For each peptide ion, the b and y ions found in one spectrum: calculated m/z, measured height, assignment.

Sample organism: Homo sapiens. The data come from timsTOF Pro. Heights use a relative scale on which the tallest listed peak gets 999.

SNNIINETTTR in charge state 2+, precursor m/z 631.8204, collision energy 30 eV
202.082 412 b2+
276.167 173 y2+
316.125 458 b3+
377.214 195 y3+
429.209 392 b4+
478.262 292 y4+
542.293 151 b5+
607.305 68 y5+
656.336 145 b6+
721.348 782 y6+
834.432 999 y7+
886.427 125 b8+
947.516 270 y8+
1061.559 221 y9+
1088.522 74 b10+

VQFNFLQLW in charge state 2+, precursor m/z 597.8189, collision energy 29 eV
318.181 920 y2+
375.203 606 b3+
446.240 831 y3+
489.246 943 b4+
636.314 999 b5+
749.398 494 b6+
877.457 887 b7+
990.541 707 b8+

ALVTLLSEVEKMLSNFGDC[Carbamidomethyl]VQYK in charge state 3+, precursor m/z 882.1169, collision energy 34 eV
284.197 999 b3+
385.245 527 b4+
498.329 454 b5+
1017.469 345 y17++
1074.011 285 y18++
1130.553 478 y19++
1181.077 375 y20++
1249.619 212 b22++

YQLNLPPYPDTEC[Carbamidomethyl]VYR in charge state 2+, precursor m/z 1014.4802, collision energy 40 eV
292.129 754 b2+
405.213 690 b3+
519.256 599 b4+
632.340 618 b5+
726.324 654 y5+
989.509 200 b8+
1039.451 890 y8+
1299.567 454 y10+
1396.620 999 y11+

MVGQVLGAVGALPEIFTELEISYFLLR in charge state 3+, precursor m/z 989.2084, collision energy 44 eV
288.203 335 y2+
401.287 563 y3+
416.196 999 b4+
515.265 967 b5+
548.355 816 y4+
577.334 759 y9++
628.349 449 b6+
692.380 145 y11++
711.419 974 y5+
756.407 557 b8+
798.451 341 y6+
855.476 398 b9+
911.535 980 y7+
912.497 398 b10+
935.503 613 y15++
983.534 354 b11+
1040.578 354 y8+
1096.618 379 b12+
1153.662 348 y9+
1322.714 392 b14+

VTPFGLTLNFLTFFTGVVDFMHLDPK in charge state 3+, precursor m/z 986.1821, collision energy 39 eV
244.166 342 y2+
615.350 392 b6+
629.318 671 y11++
1064.532 999 y18++
1090.593 321 b10+
1171.598 671 y20++
1257.630 585 y11+

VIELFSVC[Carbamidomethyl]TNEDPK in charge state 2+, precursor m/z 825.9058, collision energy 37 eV
244.166 390 y2+
342.202 999 b3+
455.286 579 b4+
488.235 438 y4+
602.278 390 y5+
602.355 197 b5+
703.326 776 y6+
863.356 364 y7+
962.425 259 y8+
1049.457 653 y9+
1196.525 434 y10+
1292.619 237 b11+
1309.609 83 y11+